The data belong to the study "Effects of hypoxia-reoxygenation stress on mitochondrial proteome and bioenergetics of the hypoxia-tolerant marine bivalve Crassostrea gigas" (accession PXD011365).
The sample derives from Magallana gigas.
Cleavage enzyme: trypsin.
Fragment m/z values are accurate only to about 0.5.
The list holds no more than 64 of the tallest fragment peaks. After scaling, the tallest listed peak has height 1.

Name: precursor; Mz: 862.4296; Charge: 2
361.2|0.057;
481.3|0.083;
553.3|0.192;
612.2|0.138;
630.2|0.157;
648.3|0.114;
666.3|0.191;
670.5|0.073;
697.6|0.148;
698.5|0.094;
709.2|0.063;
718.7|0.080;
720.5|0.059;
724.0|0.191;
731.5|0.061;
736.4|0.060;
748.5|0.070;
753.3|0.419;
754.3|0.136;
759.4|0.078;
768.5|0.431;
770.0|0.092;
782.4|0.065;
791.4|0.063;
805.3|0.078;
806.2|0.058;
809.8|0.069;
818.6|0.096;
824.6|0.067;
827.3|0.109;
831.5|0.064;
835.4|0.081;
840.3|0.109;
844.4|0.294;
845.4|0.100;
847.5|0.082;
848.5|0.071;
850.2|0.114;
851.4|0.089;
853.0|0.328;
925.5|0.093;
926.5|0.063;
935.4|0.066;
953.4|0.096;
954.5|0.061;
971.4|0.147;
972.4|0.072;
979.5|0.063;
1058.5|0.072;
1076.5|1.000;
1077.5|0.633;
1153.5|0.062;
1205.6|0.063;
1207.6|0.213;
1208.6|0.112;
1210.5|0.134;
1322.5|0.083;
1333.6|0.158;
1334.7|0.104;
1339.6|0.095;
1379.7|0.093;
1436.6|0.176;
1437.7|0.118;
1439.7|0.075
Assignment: STVGGDMPLLSLGGYEK, probability 99%
Elemental formula: C75H122N18O26S
Calculated monoisotopic mass: 1722.8498 Da
Backbone bonds with an ion: 9 of 16
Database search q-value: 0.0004
Neutral mass: 1722.845 Da
Order not shown by the fragments: S1-T2, G5-D6, G13-K17
Interpreted peaks: 481.3 = y9-H2O²⁺, 553.3 = y5, 630.2 = b7-H2O, 648.3 = b7 or y6-H2O, 666.3 = y6, 718.7 = y14²⁺, 736.4 = y7-NH3, 753.3 = y7, 754.3 = y7 M+1, 759.4 = y15-H2O²⁺, 768.5 = y15²⁺, 840.3 = b9-H2O, 853.0 = prec-H2O²⁺, 953.4 = b10-H2O, 954.5 = b10-H2O M+1, 971.4 = b10, 972.4 = b10 M+1, 979.5 = y9, 1076.5 = y10, 1077.5 = y10 M+1, 1153.5 = b12-H2O, 1207.6 = y11, 1208.6 = y11 M+1, 1210.5 = b13-H2O, 1379.7 = y13, 1436.6 = y14, 1437.7 = y14 M+1